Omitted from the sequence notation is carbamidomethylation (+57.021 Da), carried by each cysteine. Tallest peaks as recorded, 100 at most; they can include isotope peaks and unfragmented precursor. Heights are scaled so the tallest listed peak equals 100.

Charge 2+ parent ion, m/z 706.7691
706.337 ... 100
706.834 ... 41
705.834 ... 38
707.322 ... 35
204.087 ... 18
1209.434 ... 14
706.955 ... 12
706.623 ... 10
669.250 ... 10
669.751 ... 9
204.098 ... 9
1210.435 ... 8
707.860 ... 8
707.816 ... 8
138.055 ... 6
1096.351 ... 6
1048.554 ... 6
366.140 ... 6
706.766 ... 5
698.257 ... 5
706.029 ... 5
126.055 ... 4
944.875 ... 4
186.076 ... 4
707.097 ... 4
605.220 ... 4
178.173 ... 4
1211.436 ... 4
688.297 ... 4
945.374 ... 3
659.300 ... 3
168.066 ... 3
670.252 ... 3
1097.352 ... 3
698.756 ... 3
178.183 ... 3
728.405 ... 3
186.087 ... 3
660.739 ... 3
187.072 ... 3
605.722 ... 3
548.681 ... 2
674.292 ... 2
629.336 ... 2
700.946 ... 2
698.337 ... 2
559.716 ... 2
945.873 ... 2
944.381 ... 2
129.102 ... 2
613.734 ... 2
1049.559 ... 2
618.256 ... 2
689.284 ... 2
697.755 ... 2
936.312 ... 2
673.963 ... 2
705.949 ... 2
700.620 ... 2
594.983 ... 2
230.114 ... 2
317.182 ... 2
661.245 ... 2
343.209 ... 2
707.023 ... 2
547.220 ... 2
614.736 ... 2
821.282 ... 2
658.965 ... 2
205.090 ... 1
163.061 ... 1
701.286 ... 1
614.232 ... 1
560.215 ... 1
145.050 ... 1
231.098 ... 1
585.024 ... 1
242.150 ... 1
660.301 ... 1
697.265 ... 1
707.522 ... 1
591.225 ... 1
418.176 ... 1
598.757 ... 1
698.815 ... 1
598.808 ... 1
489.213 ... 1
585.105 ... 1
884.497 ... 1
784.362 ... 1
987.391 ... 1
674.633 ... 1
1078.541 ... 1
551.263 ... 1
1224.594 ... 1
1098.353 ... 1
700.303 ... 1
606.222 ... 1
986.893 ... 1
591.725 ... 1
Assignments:
186.087: y2-H2O
187.072: y2-NH3
204.098: y2
317.182: y3
418.176: b3
547.220: b4
548.681: b8²⁺
605.220: b9²⁺
605.722: b9²⁺ 13C
606.222: b9²⁺ 13C2
660.739: b10-NH3²⁺
661.245: b10-NH3²⁺ 13C
669.250: b10²⁺
669.751: b10²⁺ 13C
670.252: b10²⁺ 13C2
697.755: precursor-H2O²⁺
698.257: precursor-NH3²⁺
698.756: precursor-NH3²⁺ 13C
706.766: precursor²⁺
936.312: b7
1096.351: b8
1097.352: b8 13C
1098.353: b8 13C2
1209.434: b9
1210.435: b9 13C
1211.436: b9 13C2
ID: KECENCDCLQG - 0.99
PTMs: only the fixed ones
Chemical formula: C52H85N17O23S3
Theoretical neutral mass: 1411.5166 Da
Precursor mass error: +5.0 ppm
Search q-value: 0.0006
Order taken from the database: K1-C3, N5-D7

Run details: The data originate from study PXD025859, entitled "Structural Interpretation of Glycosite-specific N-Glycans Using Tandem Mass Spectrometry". Recorded for this sample: organism: Mus musculus; material: brain; treatment: sialidase. Proteins were cut into peptides with trypsin. For these measurements the instrument was Orbitrap Fusion Lumos and fragmentation was done by HCD.